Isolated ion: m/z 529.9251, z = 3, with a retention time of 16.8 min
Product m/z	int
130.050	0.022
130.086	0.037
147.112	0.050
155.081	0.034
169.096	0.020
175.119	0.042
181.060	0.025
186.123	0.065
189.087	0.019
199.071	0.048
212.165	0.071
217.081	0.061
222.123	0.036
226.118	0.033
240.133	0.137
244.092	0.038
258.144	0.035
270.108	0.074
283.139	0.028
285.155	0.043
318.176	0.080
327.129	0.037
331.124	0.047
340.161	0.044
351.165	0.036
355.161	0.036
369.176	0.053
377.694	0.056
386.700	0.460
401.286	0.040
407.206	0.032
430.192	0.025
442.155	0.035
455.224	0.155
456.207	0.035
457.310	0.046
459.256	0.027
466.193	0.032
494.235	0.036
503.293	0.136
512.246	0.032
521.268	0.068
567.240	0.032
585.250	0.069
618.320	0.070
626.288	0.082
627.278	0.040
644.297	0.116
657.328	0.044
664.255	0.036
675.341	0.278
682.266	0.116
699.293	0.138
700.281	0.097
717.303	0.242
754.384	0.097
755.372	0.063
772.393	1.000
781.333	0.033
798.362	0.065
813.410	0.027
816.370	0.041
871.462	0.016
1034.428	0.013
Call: EKESENVPGDGKGNK [high, 99%]
Calculated mass: 1586.7536 Da
Precursor error: -0.1 ppm
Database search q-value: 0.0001
Protein: E3 ubiquitin-protein ligase RBBP6 (Rbbp6, P97868)
Residues: 919-933
Assigned peaks: y1-NH3 at 130.086, y1 at 147.112, internal-PG at 155.081, internal-GK at 186.123, internal-ES-CO at 189.087, internal-ES-H2O at 199.071, internal-ES at 217.081, b2-H2O at 240.133, internal-EN at 244.092, b2 at 258.144, internal-PGD at 270.108, y3 at 318.176, internal-PGDG at 327.129, internal-SEN at 331.124, b3-H2O at 369.176, y8-H2O++ at 377.694, y8++ at 386.700, internal-SENV at 430.192, internal-PGDGK at 455.224, b4-H2O at 456.207, y5 at 503.293, internal-PGDGKG at 512.246, b5-H2O at 585.250, y6 at 618.320, b12-NH3++ at 627.278, y7-H2O at 657.328, y7 at 675.341, b6-H2O at 699.293, b6-NH3 at 700.281, b6 at 717.303, y8-H2O at 754.384, y8-NH3 at 755.372, y8 at 772.393, b7-H2O at 798.362, b7 at 816.370, y9 at 871.462

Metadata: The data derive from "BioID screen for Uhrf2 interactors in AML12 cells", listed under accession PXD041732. The specimen is from Mus musculus. Sample conditions: strain: AML12; material: hepatocyte cell line cells; genotype: doxycycline-inducible Uhrf2-BioID; treatment: doxycycline + MG-132; dose: doxycycline 10 ug/ml, MG-132 5 uM; medium: DMEM, 10% FBS, 1% penicillin/streptomycin, 50 uM biotin; extract: streptavidin pull-down of biotinylated proteins. Digestion protease: trypsin. Instrument | Q Exactive HF.